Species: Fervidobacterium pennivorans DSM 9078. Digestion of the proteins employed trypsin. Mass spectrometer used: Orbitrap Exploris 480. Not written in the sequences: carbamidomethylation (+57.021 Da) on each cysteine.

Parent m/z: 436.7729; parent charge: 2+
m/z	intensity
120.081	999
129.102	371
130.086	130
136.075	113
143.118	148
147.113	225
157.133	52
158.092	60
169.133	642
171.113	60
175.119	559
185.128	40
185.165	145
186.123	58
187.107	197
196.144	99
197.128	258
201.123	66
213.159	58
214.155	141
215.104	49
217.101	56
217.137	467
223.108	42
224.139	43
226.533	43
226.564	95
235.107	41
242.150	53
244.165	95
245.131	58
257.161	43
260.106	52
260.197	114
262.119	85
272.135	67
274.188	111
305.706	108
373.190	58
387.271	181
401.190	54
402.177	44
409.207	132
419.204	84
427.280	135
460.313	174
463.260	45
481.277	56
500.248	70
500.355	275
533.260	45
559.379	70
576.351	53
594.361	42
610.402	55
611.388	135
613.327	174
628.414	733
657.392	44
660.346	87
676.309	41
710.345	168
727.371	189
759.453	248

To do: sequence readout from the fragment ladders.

In neutral form, the 2+ precursor at m/z 436.7729 has a mass of 871.531 Da.

y series, C-terminal residue first, counted from water plus a proton (19.018):
y1 175.119: +156.101 = R
y2 274.188: +99.069 = V
y3 387.271: +113.083 = L/I
y4 500.355: +113.084 = L/I
y5 628.414: +128.059 = Q
y6 759.453: +131.039 = M
From: last y ion; to: whole peptide (MH+); difference: 113.09 = L/I

Reading the b ions from the N-terminus, with a proton (1.007) as the start:
b2 245.131: +244.124 = a gap, perhaps F + P, or L/I + M
b3 373.190: +128.059 = Q

Peptide: LMQILVR | calculated mass: 871.531 Da. These steps cannot tell L from I.

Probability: 95%
Fragment annotation: 158.092 = y1-NH3, 175.119 = y1, 217.137 = a2, 245.131 = b2, 257.161 = y2-NH3, 274.188 = y2, 373.190 = b3, 387.271 = y3, 500.355 = y4, 611.388 = y5-NH3, 628.414 = y5, 759.453 = y6